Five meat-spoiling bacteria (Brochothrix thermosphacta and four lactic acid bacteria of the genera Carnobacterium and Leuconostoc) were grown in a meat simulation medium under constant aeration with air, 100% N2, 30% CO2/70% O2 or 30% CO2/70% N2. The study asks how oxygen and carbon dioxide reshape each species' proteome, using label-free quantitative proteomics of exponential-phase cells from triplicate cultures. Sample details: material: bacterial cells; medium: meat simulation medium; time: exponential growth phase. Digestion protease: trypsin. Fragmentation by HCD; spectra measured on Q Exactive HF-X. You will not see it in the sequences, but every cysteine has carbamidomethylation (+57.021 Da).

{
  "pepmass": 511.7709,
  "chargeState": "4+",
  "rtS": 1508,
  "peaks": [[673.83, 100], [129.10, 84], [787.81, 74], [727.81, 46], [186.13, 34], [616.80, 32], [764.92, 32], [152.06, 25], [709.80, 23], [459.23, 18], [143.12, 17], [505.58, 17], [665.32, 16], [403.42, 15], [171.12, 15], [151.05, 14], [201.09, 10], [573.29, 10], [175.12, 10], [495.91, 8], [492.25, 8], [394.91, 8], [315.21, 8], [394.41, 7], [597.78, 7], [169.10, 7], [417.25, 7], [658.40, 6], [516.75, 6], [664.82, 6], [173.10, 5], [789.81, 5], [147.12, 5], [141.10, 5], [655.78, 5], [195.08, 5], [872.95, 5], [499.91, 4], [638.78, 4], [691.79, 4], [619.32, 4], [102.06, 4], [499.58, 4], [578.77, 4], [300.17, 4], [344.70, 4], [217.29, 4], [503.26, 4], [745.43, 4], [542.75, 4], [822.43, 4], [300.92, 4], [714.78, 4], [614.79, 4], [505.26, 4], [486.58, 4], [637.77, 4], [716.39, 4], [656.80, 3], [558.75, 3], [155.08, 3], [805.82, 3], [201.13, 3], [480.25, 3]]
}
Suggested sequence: VAETDPGIRGDTSSGGTKPAK, probability 0.90
Elemental formula: C84H142N26O33
Calculated monoisotopic mass: 2043.0233 Da
From protein: Elongation factor P (efp, A0A2R8A278)
Taxon: Carnobacterium divergens
Observed mass: 2043.054 Da
Peaks accounted for: 102.06 = imm(E) | 129.10 = y1-H2O | 143.12 = a2 | 147.12 = y1 | 171.12 = b2 | 201.13 = y6³⁺ | 315.21 = y3 | 658.40 = y7 | 716.39 = y15²⁺ | 745.43 = y8 | 764.92 = y16²⁺ | 822.43 = y17²⁺ | 872.95 = y18²⁺